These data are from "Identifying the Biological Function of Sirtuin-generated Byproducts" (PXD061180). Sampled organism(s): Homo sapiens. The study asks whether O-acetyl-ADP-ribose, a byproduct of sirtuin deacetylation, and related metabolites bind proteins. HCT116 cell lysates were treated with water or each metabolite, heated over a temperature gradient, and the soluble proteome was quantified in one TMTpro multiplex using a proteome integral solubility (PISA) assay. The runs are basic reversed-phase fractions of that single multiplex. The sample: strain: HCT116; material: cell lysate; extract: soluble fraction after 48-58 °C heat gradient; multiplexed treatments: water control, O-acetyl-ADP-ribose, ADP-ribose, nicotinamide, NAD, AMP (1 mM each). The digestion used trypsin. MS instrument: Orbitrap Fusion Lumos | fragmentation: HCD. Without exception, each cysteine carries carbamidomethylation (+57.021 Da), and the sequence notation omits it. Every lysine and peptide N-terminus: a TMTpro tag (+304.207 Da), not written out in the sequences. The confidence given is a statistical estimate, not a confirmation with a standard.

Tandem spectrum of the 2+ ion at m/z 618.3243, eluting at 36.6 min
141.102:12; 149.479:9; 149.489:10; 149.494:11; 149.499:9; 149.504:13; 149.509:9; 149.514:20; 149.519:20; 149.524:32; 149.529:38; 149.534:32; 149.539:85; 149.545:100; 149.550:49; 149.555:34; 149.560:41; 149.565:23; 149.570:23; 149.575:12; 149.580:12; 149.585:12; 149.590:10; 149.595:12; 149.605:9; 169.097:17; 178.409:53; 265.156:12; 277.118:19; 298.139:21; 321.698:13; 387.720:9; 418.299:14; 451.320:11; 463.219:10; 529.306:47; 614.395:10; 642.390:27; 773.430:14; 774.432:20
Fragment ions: y4 (463.219), b2 +SH (529.306), b3 +I (642.390), b4 +M (773.430), y2-H2O (277.118), a3 (614.395)
Hits:
1. SHIMPAEF (about even, 50%)
Precursor neutral mass: 1234.634 Da